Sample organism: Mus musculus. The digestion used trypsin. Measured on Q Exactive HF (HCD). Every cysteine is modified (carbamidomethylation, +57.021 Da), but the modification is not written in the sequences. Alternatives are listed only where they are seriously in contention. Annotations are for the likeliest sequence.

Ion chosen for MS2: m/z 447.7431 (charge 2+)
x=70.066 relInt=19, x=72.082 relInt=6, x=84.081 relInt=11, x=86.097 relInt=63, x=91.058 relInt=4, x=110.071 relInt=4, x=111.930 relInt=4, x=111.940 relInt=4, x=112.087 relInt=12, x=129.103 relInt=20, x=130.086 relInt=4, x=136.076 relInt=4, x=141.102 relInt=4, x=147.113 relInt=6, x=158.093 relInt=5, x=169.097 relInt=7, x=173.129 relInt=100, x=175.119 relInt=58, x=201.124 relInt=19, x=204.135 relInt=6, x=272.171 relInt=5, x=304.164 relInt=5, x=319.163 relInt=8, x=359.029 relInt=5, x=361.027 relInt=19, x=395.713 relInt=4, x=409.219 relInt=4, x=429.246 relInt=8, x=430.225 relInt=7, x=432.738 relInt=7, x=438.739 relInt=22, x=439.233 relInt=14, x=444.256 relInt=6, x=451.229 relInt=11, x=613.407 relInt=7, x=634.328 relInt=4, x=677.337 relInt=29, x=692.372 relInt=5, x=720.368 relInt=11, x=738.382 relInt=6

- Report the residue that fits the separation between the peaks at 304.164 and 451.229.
  The interval measures 147.065 and matches phenylalanine (F), residue mass 147.068.

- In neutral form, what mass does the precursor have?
  893.472 Da, i.e. (m/z − 1.00728) × 2.

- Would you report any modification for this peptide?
  Negative.

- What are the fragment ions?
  {"y1 +R": 175.119, "y2 +E": 304.164, "y3 +F": 451.229, "b2 +SL": 201.124, "b4 +SR": 444.256, "b6 +FE": 720.368, "y1-NH3": 158.093, "y5-NH3": 677.337, "y6-NH3(2+)": 395.713, "a2": 173.129, "a6": 692.372, "prec-H2O(2+)": 438.739, "prec-NH3(2+)": 439.233, "imm L/I": 86.097, "imm R-NH3": 112.087}

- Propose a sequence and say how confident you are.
  1) SLSRFER - secure, 98%

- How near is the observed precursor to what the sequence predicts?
  The calculated m/z is 447.7432, so the error is -0.3 ppm.

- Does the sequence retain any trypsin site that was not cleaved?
  The count is 1, after R4.

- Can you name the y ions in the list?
  y1, y2 and y3.